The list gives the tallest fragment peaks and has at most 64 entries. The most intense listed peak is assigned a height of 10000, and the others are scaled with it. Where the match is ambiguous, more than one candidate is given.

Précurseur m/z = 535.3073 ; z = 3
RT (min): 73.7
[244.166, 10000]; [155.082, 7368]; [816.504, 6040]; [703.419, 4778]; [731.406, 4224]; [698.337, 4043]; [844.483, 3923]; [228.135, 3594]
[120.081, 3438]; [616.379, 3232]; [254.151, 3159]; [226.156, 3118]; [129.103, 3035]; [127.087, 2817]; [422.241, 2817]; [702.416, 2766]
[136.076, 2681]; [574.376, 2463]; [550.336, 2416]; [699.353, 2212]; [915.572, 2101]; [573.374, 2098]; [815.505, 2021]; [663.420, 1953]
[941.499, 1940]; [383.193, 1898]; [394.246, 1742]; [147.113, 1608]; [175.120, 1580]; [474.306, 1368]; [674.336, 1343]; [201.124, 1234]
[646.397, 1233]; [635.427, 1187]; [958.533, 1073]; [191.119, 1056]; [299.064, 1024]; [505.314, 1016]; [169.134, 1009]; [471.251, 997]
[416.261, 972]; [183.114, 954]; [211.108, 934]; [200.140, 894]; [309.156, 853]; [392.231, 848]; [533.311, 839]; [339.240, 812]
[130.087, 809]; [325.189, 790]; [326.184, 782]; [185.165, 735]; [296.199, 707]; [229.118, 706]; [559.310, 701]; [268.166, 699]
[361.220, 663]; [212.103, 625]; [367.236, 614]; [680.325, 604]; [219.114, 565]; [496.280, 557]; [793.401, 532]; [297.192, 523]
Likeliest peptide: KLPPGGIPGIDLSDPK [65%] or KLPPGGLPGIDLSDPK [25%]
Mass alone cannot separate the I and L versions.
Observed mass: 1602.900 Da
Identified fragments for the leading candidate: {"147.113": "y1", "244.166": "y2", "559.310": "y5", "674.336": "y6", "941.499": "y9", "471.251": "y9++", "339.240": "b3", "550.336": "b6", "663.420": "b7", "129.103": "y1-H2O", "130.087": "y1-NH3", "226.156": "y2-H2O", "533.311": "b6-NH3", "646.397": "b7-NH3", "635.427": "a7"}
Probably mixed in: GPVLEVIVSR, charge 2, m/z 534.82; its peaks: b2 155.082, y1 175.120, b3 254.151, y3 361.220, b4 367.236, y4 474.306, b5 496.280, y5 573.374, y6 702.416, y7 815.505

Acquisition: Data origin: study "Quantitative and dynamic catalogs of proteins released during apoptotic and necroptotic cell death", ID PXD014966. Sample source (organism): Homo sapiens. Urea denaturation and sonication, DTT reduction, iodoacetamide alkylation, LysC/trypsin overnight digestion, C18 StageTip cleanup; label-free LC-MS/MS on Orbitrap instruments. Experimental condition: time: 7 h; method: label-free. Digestion protease: trypsin. The experiment used HCD for fragmentation.